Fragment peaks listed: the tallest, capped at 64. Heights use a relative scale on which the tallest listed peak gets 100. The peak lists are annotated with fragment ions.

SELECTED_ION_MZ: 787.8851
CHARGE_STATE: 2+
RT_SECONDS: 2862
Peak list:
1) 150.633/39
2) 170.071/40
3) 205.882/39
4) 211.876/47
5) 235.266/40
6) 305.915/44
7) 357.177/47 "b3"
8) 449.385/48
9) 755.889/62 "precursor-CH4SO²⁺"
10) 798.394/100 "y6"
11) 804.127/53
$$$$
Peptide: VEQYKEPEHM[Oxidation]LR (0.60)
Neutral mass: 1573.756 Da

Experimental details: Organism: Trichoplax sp. H2. The proteins had been digested by trypsin. Fragmentation: HCD; instrument: Q Exactive.